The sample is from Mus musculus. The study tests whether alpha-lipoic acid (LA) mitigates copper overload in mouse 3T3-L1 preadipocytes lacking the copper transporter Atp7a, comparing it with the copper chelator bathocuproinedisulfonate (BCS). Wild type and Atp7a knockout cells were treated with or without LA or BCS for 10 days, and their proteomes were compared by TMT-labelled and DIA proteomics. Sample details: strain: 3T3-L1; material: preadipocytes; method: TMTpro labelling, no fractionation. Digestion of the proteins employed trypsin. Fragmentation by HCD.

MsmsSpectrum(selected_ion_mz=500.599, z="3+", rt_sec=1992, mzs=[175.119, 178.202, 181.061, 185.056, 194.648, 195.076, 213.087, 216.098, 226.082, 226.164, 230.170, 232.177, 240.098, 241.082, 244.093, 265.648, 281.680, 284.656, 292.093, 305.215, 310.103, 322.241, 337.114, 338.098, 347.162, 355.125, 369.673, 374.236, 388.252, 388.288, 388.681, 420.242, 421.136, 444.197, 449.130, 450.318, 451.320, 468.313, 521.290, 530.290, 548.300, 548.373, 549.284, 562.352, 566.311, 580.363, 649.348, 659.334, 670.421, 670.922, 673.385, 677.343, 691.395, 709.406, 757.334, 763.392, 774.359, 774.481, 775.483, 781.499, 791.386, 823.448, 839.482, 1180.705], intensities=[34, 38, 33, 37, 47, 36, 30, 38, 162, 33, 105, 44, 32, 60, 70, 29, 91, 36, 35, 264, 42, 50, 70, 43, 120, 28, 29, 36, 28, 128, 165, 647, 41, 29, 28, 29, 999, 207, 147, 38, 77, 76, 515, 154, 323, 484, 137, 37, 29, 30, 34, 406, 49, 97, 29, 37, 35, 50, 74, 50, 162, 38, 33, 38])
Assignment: [+304.2071]-DEQNEEK[+304.2071]
Confidence in the match: high, 98%
PTMs: a TMTpro tag on the N-terminus and a TMTpro tag on K7
Chemical formula: C50[13C]14H104N12[15N]4O24
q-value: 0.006
Observed mass: 1498.775 Da
Peak assignments:
216.098 int. NE-CO
226.082 int. NE-H2O
226.164 y1++
244.093 int. NE
281.680 y2-H2O++
305.215 tag ion
420.242 b1+
451.320 y1+
521.290 a2+
549.284 b2+
562.352 y2-H2O+
580.363 y2+
649.348 a3+
659.334 b3-H2O+
677.343 b3+
691.395 y3-H2O+
709.406 y3+
763.392 a4+
774.359 b4-NH3+
791.386 b4+
823.448 y4+